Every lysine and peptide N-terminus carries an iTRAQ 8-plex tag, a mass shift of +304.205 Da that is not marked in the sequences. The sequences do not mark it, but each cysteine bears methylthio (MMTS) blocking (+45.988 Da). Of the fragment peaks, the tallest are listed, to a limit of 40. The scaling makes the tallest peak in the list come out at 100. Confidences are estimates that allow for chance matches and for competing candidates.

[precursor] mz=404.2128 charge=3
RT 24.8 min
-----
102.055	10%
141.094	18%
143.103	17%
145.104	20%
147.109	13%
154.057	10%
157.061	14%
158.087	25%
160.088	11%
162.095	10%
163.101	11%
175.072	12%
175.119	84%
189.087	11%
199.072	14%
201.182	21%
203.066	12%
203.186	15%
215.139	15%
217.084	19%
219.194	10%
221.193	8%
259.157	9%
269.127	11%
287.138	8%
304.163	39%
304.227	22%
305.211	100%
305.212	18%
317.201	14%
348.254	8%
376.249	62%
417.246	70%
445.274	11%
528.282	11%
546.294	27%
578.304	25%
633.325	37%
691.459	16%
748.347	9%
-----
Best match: ASDSELER
Certainty: almost certain, 99%
Monoisotopic mass: 1209.6144 Da
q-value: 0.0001
Species: Homo sapiens
Stretches of unproven order: none
Peak assignments: {"102.055": "imm(E)", "175.072": "int(SD-CO)", "175.119": "y1", "189.087": "int(SE-CO)", "199.072": "int(SE-H2O)", "203.066": "int(SD)", "217.084": "int(SE)", "287.138": "y2-NH3", "304.163": "y2", "305.212": "cleaved tag", "348.254": "a1", "376.249": "b1", "417.246": "y3", "445.274": "b2-H2O", "528.282": "y4-H2O", "546.294": "y4", "578.304": "b3", "633.325": "y5", "748.347": "y6"}

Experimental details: Species of origin: Homo sapiens. Recorded for this sample: strain: Calu-3; material: cells. The peptides come from proteins digested with trypsin. The experiment used TripleTOF 5600 as its mass spectrometer.